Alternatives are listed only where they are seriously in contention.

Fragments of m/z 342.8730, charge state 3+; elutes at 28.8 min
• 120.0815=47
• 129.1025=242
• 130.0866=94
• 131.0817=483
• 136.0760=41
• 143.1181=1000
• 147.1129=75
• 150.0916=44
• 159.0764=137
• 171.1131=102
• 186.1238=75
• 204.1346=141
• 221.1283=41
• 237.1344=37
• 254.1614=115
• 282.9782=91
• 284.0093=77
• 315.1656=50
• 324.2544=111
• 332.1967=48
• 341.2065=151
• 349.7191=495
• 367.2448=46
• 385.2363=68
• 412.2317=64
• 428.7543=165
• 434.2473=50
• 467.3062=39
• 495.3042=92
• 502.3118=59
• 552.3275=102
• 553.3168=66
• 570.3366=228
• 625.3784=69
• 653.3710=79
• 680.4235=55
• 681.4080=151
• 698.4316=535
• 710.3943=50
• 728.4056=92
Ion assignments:
  147.11 y1
  204.13 y2
  332.20 y3
  698.43 y6
  349.72 y6(2+)
  385.24 y7(2+)
  428.75 y8(2+)
  171.11 b2
  129.10 y1-18
  130.09 y1-17
  186.12 y2-18
  315.17 y3-17
  681.41 y6-17
  341.21 y6-17(2+)
  143.12 a2
  131.08 int. SA-28
  159.08 int. SA
  254.16 int. PR
  367.24 int. PRI
  412.23 int. SAPR
  495.30 int. PRIQ
  552.33 int. PRIQG
Peptide candidates:
- GLSAPRIQGK (confidence 99%)
Modified residues: none | Intensity explained: 78% | Bond coverage: 6 of 9 | Taxon: Homo sapiens | Neutral mass: 1025.597 Da | Order not shown by the fragments: G1-L2, P5-I7

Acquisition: Taxonomy: Homo sapiens. The digesting enzyme was trypsin. Fragmented using HCD.